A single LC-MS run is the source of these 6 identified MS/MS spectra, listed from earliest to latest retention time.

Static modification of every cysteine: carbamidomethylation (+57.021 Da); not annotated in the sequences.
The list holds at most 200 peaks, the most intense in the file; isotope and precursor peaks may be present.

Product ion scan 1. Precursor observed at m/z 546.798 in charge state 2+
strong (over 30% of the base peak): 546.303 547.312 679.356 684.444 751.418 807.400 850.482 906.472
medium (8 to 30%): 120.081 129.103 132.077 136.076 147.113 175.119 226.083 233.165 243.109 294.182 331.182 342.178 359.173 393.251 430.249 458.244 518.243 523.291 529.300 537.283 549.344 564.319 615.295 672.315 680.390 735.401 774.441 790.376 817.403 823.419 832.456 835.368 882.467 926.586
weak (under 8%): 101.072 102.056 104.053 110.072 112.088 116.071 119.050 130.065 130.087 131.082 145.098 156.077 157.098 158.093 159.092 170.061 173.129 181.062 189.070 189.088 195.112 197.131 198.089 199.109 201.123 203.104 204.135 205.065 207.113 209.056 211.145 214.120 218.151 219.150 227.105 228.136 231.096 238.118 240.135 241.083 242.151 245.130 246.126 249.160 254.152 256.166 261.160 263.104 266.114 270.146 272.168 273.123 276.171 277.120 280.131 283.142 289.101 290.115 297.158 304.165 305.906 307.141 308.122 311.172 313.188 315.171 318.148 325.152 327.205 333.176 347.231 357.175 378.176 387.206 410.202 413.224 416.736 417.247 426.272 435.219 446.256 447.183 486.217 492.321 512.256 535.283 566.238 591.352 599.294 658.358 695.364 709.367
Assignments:
101.072 → immonium Q
104.053 → immonium M
120.081 → immonium F
129.103 → y1-H2O
130.087 → y1-NH3
147.113 → y1
226.083 → b2-NH3
243.109 → b2
256.166 → internal GVV
276.171 → y2-H2O
294.182 → y2
325.152 → b3-NH3
342.178 → b3
359.173 → internal VAMG
387.206 → internal MGVV
393.251 → y3
492.321 → y4
549.344 → y5
680.390 → y6
751.418 → y7
850.482 → y8
Peptide: NQVAMGVVFK - 0.99
Explained intensity: 30%

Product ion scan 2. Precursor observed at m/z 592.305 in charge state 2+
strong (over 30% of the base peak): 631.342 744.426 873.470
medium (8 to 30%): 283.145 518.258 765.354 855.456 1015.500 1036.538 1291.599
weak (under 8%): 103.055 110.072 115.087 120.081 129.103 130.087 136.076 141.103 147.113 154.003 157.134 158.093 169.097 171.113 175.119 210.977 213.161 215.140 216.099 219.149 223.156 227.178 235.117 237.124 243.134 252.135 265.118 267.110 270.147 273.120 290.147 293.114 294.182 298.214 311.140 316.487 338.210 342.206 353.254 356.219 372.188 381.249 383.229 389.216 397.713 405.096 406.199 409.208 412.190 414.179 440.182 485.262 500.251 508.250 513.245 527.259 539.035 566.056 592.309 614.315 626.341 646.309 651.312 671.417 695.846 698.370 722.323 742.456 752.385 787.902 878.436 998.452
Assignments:
120.081 → immonium F
136.076 → immonium Y
158.093 → y1-NH3
175.119 → y1
215.140 → internal EI-CO
227.178 → internal IL
243.134 → internal EI
265.118 → internal YE-CO
273.120 → y2-NH3
283.145 → a2
290.147 → y2
293.114 → internal YE
311.140 → b2
338.210 → internal EIL-H2O
342.206 → internal LEV
356.219 → internal EIL
372.188 → y3-NH3
389.216 → y3
406.199 → internal YEI
412.190 → a3
440.182 → b3
485.262 → internal EILE
500.251 → y4-H2O
518.258 → y4
592.309 → precursor²⁺
614.315 → y5-NH3
631.342 → y5
744.426 → y6
855.456 → y7-H2O
873.470 → y7
1036.538 → y8
Peptide: FYEILEVDR - 0.99
Explained intensity: 78%
Likely also present: TPALVFEHINNQDFK (3+), giving y1 147.113, b3 270.147, y2 294.182, b4 383.229, y3 409.208, y5 651.312, y6 765.354, y7 878.436, y8 1015.500

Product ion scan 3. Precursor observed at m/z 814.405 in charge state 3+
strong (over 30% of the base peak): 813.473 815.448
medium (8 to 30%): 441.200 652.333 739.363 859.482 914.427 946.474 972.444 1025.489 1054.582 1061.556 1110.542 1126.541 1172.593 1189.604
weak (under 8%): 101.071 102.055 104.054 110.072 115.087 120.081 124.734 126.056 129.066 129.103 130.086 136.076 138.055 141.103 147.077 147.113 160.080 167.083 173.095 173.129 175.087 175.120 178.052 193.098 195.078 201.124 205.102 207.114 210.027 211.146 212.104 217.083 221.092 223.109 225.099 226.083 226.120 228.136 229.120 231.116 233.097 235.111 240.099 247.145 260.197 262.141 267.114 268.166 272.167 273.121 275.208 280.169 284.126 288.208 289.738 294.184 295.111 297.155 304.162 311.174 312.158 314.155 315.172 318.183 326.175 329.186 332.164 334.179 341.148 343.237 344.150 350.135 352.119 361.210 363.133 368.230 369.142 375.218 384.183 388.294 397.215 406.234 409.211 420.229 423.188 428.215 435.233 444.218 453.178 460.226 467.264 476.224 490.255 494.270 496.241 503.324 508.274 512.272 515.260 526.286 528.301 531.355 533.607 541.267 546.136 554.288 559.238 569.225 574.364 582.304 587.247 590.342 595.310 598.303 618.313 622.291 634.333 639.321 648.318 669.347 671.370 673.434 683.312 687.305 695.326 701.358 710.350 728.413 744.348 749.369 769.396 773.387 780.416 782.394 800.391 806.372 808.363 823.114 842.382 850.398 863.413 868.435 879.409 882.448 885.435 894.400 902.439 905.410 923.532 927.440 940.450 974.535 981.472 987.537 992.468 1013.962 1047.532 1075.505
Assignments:
101.071 → immonium Q
104.054 → immonium M
129.103 → y1-H2O
130.086 → y1-NH3
136.076 → immonium Y
147.113 → y1
193.098 → a2
221.092 → b2
275.208 → y2
311.174 → internal LQS-H2O
329.186 → internal LQS
334.179 → b3
363.133 → internal SM(+15.99)Q
388.294 → y3
435.233 → b4
476.224 → internal SM(+15.99)QL
503.324 → y4
574.364 → y5
595.310 → y11²⁺
673.434 → y6
859.482 → y8
946.474 → y17²⁺
974.535 → y9
1061.556 → y10
1075.505 → b10-CH4SO
1172.593 → y11-NH3
1189.604 → y11
Peptide: GYLTDLNSM(+15.99)QLQSDADVADIKK - 0.98
Explained intensity: 17%

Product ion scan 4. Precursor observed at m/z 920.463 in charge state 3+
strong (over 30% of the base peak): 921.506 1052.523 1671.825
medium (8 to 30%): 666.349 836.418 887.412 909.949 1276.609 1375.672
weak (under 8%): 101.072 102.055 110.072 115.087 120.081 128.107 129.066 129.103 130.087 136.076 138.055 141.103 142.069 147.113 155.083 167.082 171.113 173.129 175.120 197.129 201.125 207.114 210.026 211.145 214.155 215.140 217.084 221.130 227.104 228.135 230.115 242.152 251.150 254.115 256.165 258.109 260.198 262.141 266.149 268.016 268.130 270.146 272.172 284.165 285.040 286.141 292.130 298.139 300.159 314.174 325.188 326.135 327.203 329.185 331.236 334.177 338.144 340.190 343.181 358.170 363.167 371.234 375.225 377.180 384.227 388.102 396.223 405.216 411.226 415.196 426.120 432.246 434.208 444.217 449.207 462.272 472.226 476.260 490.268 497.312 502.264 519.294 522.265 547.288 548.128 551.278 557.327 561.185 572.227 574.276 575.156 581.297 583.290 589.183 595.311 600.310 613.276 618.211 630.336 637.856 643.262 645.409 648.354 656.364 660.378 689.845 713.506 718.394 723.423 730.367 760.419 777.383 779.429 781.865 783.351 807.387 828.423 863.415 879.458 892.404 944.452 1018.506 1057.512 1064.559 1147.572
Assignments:
101.072 → immonium Q
102.055 → immonium E
120.081 → immonium F
175.120 → y1
197.129 → b2-H2O
215.140 → b2
228.135 → internal QV
230.115 → internal TQ
268.130 → internal PST-H2O
286.141 → internal PST
314.174 → internal VDV
325.188 → b3-H2O
329.185 → internal TQV
396.223 → internal PAQV
411.226 → internal VDVP
574.276 → y10²⁺
645.409 → y6
656.364 → b6
836.418 → y15²⁺
909.949 → y16²⁺
1018.506 → y9
1052.523 → y19²⁺
1147.572 → y10
1276.609 → y11
1375.672 → y12
1671.825 → y15
Peptide: LTQVDVPSTFPAQVEEEEDLKASAR - 0.90
Explained intensity: 40%

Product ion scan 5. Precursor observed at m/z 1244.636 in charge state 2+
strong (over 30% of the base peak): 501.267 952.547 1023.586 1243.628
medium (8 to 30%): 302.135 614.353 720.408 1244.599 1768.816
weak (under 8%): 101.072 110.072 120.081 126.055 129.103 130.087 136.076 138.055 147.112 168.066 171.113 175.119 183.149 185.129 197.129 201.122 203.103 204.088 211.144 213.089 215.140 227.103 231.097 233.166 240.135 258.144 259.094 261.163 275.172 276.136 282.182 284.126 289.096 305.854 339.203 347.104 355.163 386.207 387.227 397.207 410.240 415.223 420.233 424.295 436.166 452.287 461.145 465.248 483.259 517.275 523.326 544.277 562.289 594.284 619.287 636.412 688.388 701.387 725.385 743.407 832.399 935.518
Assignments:
101.072 → immonium Q
120.081 → immonium F
129.103 → y1-H2O
130.087 → y1-NH3
147.112 → y1
183.149 → internal PL-CO
185.129 → internal AL
197.129 → internal TL-H2O
203.103 → a2
211.144 → internal PL
213.089 → b2-H2O
215.140 → internal TL
227.103 → internal PE
231.097 → b2
258.144 → y2-NH3
275.172 → y2
276.136 → internal FQ
282.182 → internal LAP
284.126 → b3-H2O
289.096 → internal QC
302.135 → b3
339.203 → internal PLQ
347.104 → internal CGE
355.163 → internal PEQ
386.207 → y3-H2O
387.227 → a4
397.207 → b4-H2O
410.240 → internal APLQ
415.223 → b4
436.166 → internal FQC
452.287 → internal PLQI
461.145 → internal CGEN
483.259 → y4-H2O
501.267 → y4
544.277 → b5-H2O
562.289 → b5
614.353 → y5
725.385 → y6-NH3
935.518 → y8-NH3
952.547 → y8
1023.586 → y9
Peptide: TEALFQCGENTTLAPLQIPEQK - 0.90
Explained intensity: 73%

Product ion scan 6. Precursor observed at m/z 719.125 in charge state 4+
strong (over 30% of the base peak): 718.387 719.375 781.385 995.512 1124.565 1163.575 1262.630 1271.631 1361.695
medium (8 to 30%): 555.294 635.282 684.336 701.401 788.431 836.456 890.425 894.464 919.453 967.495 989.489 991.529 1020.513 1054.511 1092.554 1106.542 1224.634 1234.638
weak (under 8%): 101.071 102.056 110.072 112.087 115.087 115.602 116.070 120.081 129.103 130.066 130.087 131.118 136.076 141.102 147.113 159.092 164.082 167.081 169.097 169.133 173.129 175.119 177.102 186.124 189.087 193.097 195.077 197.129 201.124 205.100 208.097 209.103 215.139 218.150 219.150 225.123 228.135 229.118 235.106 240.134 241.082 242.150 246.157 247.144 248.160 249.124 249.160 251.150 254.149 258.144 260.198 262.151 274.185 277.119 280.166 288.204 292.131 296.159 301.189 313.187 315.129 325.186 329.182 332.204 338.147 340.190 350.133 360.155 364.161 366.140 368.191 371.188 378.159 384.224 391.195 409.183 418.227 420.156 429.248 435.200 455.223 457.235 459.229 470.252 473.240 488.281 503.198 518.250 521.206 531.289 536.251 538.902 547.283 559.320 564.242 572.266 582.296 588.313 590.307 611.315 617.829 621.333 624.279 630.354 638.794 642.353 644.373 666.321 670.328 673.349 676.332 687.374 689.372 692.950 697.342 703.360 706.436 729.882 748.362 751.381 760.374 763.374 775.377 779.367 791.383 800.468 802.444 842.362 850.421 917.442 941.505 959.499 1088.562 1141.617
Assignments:
101.071 → immonium Q
102.056 → immonium E
110.072 → immonium H
120.081 → immonium F
129.103 → y1-H2O
130.087 → y1-NH3
147.113 → y1
201.124 → y2-NH3
218.150 → y2
225.123 → b2-NH3
242.150 → b2
296.159 → b3-NH3
313.187 → b3
329.182 → y3-H2O
338.147 → internal EHA
340.190 → internal LPE
364.161 → internal PEH
384.224 → b4
391.195 → y7²⁺
409.183 → internal HAEA
418.227 → y4
435.200 → internal PEHA
555.294 → y5
564.242 → internal PEHAE
635.282 → internal PEHAEA
666.321 → y6-H2O
684.336 → y6
763.374 → y7-H2O
781.385 → y7
894.464 → y8
995.512 → y9
1020.513 → b9
1106.542 → y10-H2O
1124.565 → y10
1271.631 → y11
Peptide: LQAALEQEHLVDGVVFETLPEHAEAK - 0.90
Explained intensity: 37%

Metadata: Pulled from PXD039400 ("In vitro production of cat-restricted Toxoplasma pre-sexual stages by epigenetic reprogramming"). Species listed for the study: Homo sapiens and Toxoplasma gondii RH. The sample was digested using trypsin. Data acquired on Q Exactive HF.